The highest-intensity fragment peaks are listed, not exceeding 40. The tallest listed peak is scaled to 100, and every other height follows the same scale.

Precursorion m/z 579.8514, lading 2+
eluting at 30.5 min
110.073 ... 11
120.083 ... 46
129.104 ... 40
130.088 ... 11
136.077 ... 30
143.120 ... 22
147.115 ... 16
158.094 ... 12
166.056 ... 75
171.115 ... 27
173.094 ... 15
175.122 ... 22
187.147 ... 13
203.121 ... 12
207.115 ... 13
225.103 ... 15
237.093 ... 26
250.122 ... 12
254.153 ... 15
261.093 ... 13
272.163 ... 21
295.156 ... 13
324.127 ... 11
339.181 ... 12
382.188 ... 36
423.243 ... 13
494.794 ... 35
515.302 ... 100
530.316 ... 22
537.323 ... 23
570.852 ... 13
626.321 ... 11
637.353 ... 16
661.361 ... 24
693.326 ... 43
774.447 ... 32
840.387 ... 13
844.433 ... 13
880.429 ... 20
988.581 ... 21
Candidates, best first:
1. VATILKEEQK	0.90
Modifications: none
Calculated mass: 1157.6656 Da
Cleavages seen: 6 of 9
Protein's organism: Carnobacterium maltaromaticum
Neutral mass: 1157.688 Da
Assignments:
129.104	y1-H2O
130.088	y1-NH3
143.120	a2
147.115	y1
171.115	b2
254.153	b3-H2O
272.163	b3
494.794	y8++
530.316	y9++
661.361	y5
774.447	y6
988.581	y8

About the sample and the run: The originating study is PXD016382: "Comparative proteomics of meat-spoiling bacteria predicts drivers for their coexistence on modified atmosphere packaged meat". Conditions of this sample: material: bacterial cells; medium: meat simulation medium; time: exponential growth phase. Proteolytic enzyme: trypsin. Run on Q Exactive HF-X, fragmented with HCD.